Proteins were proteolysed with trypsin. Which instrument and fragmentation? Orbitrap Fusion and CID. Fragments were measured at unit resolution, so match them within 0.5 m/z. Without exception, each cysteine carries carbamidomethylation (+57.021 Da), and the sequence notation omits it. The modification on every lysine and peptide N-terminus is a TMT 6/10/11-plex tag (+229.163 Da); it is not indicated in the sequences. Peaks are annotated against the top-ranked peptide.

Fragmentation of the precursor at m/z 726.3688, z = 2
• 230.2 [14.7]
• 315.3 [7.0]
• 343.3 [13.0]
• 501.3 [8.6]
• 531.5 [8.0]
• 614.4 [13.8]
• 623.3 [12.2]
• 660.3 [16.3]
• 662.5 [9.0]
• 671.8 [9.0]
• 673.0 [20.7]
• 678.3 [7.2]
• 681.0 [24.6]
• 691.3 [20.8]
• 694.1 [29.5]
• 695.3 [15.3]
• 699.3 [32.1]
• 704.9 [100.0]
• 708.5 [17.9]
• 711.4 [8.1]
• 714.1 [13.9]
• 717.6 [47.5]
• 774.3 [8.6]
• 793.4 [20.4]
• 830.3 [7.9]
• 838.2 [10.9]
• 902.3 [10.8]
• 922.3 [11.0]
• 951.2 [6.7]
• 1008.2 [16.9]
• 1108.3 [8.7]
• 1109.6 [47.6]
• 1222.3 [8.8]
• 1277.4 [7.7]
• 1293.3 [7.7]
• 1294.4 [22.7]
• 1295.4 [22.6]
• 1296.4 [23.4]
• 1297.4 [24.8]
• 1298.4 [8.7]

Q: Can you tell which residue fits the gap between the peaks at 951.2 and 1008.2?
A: It works out to 57.0, which fits glycine (G) (residue mass 57.0).

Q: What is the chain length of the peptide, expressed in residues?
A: 11 residues long.

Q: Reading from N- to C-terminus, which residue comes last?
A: The residue is arginine (R).

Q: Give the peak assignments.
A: [(343.3, "b1"), (501.3, "b3"), (614.4, "b4"), (660.3, "y6-H2O"), (678.3, "y6"), (717.6, "parent-H2O^2"), (774.3, "b5"), (838.2, "y7"), (902.3, "b6"), (951.2, "y8"), (1008.2, "y9"), (1109.6, "y10"), (1277.4, "b10")]

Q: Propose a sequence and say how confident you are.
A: LTGLCQGCGTR 0.99

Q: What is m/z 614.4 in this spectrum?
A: m/z: 614.4 | Ion: b4 | Description: the first 4 residues (LTGL), charge 1+